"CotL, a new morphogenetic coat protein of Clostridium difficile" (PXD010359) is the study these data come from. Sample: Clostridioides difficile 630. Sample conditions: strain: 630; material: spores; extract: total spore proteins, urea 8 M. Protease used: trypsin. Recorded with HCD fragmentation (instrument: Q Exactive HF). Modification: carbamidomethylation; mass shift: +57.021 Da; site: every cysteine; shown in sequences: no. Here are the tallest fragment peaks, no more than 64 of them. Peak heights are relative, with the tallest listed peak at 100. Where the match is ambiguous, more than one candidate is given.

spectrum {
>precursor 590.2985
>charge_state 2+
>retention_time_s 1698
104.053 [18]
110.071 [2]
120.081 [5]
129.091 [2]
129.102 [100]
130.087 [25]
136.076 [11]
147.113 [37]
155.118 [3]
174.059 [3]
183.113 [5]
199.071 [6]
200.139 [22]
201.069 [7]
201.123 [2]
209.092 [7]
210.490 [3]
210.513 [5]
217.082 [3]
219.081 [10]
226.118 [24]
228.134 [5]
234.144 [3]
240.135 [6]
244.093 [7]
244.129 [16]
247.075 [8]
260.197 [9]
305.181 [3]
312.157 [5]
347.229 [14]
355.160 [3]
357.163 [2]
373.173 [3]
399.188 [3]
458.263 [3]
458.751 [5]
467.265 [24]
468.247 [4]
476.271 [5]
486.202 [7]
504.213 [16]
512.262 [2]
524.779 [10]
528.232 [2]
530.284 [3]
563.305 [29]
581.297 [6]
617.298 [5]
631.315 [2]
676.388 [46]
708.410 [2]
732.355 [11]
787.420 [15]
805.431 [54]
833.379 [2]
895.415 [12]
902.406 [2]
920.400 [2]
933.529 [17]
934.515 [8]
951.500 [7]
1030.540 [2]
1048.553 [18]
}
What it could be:
1. MDKELSESLK - 0.99
Mods: none | Chemical formula: C49H86N12O19S | Theoretical neutral mass: 1178.5853 Da | Bonds covered: 9 of 9 | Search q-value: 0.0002 | From protein: Dihydrolipoyl dehydrogenase (acoL, Q18CC1) | Position in protein: 328-337 | Order taken from the database: none
Ion assignments: 147.113 = y1 | 260.197 = y2 | 347.229 = y3 | 476.271 = y4 | 563.305 = y5 | 676.388 = y6 | 805.431 = y7 | 933.529 = y8 | 467.265 = y8²⁺ | 1048.553 = y9 | 524.779 = y9²⁺ | 247.075 = b2 | 504.213 = b4 | 617.298 = b5 | 833.379 = b7 | 920.400 = b8 | 129.102 = y1-H2O | 130.087 = y1-NH3 | 458.263 = y4-H2O | 787.420 = y7-H2O | 458.751 = y8-NH3²⁺ | 1030.540 = y9-H2O | 357.163 = b3-H2O | 486.202 = b4-H2O | 219.081 = a2 | 581.297 = prec-H2O²⁺ | 183.113 = LS-H2O internal | 199.071 = SE-H2O internal | 201.123 = LS internal | 217.082 = SE internal | 244.129 = DK internal | 355.160 = DKE-H2O internal | 373.173 = DKE internal | 104.053 = M immonium